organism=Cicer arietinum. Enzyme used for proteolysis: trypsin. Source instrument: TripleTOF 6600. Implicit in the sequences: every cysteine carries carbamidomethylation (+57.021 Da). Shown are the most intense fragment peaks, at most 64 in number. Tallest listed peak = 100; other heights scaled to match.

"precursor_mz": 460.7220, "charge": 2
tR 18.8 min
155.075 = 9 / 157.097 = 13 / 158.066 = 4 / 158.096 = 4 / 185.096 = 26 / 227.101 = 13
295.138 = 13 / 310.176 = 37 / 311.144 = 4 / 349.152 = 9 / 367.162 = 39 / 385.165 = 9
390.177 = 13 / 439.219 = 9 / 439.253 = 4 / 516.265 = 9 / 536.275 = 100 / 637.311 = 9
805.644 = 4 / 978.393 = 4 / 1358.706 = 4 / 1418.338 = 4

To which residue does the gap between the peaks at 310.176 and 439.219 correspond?
The gap amounts to 129.043; the matching residue is glutamate (E) at residue mass 129.043.

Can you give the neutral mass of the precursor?
M = (m/z − 1.00728) × 2 = 919.429 Da.

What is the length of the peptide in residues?
8 residues long.

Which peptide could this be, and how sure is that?
[Gln->pyro-Glu]-QATTPEYK
Confidence in the match: 0.99
Close rivals: none close

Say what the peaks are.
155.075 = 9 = ? / 157.097 = 13 = ? / 158.066 = 4 = ? / 158.096 = 4 = ? / 185.096 = 26 = ? / 227.101 = 13 = PE internal
295.138 = 13 = ? / 310.176 = 37 = y2 / 311.144 = 4 = ? / 349.152 = 9 = ? / 367.162 = 39 = b4-H2O / 385.165 = 9 = b4
390.177 = 13 = ? / 439.219 = 9 = y3 / 439.253 = 4 = ? / 516.265 = 9 = ? / 536.275 = 100 = y4 / 637.311 = 9 = y5
805.644 = 4 = ? / 978.393 = 4 = ? / 1358.706 = 4 = ? / 1418.338 = 4 = ?

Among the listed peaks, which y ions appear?
y2, y3, y4 and y5.

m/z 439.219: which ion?
m/z 439.219 = y3; the last 3 residues (EYK), charge 1+.